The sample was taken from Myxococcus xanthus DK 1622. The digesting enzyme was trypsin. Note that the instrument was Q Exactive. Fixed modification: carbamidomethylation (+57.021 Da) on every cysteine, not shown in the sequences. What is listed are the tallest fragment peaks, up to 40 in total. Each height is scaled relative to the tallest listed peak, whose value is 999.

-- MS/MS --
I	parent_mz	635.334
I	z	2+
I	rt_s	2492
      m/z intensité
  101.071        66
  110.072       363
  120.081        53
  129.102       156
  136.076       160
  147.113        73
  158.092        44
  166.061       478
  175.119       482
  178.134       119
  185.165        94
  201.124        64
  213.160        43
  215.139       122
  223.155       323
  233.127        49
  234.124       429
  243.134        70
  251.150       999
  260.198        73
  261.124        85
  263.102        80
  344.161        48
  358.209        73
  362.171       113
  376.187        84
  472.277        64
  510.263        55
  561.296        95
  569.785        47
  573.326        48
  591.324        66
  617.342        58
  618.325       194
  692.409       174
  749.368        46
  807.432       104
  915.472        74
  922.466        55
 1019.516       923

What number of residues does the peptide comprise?
Number of residues: 11.

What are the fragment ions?
ion	m/z
y1 +R	175.12
y6	692.41
y7 +D	807.43
y8 +N(deam)	922.47
y9 +P	1019.52
y9^2+	510.26
b2 +LH	251.15
y1-NH3	158.09
y10-H2O^2+	569.79
a2	223.16
imm(H)	110.07
imm(Y)	136.08

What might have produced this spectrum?
LHPN(deam)DLGYIAR
Confidence: confident, 99%

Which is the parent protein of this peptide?
Medium-chain fatty acid--CoA ligase (alkK, Q1CYM5), residues 99 to 109.